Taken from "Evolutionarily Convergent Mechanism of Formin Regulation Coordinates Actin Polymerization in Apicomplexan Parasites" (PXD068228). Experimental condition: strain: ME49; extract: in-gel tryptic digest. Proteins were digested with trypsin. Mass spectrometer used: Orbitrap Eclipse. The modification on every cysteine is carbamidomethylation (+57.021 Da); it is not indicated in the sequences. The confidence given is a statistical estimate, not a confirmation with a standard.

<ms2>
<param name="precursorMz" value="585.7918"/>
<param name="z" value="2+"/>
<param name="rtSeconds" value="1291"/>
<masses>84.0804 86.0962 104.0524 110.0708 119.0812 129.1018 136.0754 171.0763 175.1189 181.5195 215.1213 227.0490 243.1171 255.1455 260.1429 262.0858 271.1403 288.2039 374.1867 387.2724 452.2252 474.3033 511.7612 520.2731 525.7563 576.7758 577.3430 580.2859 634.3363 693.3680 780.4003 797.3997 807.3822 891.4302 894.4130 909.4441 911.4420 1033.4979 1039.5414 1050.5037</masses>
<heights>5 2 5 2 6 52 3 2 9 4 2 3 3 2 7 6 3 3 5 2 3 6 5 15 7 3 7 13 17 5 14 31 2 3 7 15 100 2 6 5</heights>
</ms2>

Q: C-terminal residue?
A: R = arginine.

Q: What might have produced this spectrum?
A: MKNYCSVIR (confident)

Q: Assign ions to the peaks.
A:
175.1189	y1
288.2039	y2
387.2724	y3
474.3033	y4
634.3363	y5
797.3997	y6
911.4420	y7
1039.5414	y8
520.2731	y8^2
260.1429	b2
374.1867	b3
894.4130	y7-NH3
511.7612	y8-NH3^2
243.1171	b2-NH3
84.0804	imm. K-NH3
86.0962	imm. L/I
104.0524	imm. M
136.0754	imm. Y